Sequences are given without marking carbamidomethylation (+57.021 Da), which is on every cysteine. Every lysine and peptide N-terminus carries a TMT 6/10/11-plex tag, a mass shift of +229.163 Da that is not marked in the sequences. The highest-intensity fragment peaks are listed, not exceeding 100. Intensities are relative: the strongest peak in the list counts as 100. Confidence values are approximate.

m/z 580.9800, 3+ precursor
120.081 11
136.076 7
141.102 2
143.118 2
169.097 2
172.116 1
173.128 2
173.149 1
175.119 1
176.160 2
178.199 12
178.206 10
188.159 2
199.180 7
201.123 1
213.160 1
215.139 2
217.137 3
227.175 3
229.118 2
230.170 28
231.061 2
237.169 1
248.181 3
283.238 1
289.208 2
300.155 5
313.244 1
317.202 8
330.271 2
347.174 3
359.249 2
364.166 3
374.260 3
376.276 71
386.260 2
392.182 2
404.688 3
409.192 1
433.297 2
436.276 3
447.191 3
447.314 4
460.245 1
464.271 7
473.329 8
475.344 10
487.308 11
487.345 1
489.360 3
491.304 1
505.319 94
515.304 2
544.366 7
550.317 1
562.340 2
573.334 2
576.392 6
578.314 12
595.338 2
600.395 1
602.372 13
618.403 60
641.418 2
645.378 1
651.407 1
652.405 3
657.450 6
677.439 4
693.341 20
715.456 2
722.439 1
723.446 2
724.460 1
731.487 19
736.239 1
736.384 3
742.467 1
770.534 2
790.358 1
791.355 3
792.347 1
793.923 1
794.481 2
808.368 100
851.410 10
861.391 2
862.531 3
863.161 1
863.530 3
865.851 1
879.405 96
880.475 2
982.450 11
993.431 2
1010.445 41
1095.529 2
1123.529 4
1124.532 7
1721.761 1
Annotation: y1 +K at 376.276 | y2 +E at 505.319 | y3 +I at 618.403 | y4 +L at 731.487 | y5 +M at 862.531 | b1 +S at 317.202 | b2 +F at 464.271 | b3 +N at 578.314 | b4 +D at 693.341 | b5 +D at 808.368 | b6 +A at 879.405 | b7 +M at 1010.445 | b8 +L at 1123.529 | y1-NH3 at 359.249 | y2-H2O at 487.308 | y3-H2O at 600.395 | b5-H2O at 790.358 | b6-H2O at 861.391 | a1 at 289.208 | a2 at 436.276 | a3 at 550.317 | a6 at 851.410 | a7 at 982.450 | a8 at 1095.529 | int. LI-CO at 199.180 | int. LI at 227.175 | int. DD at 231.061 | imm(F) at 120.081 | tag ion at 230.170 | y5 13C at 863.530
First choice: SFNDDAMLIEK [99%]
Elemental formula: C71[13C]8H127N15[15N]2O24S; Matched intensity: 76%; Backbone bonds with an ion: 10 of 10; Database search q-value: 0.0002; Protein match: Methylcrotonoyl-CoA carboxylase subunit alpha, mitochondrial (Mccc1, Q99MR8)

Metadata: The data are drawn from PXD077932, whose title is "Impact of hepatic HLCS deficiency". Derived from Mus musculus. Sample conditions: run type: fraction series; material: liver; genotype: Hlcs floxed; time: 24 h fasted; tmt mix: eGFP-injected control and iCre-injected Hlcs liver knockout; fraction: 1. Peptides were generated by digestion with trypsin. Acquisition: HCD on Orbitrap Fusion Lumos.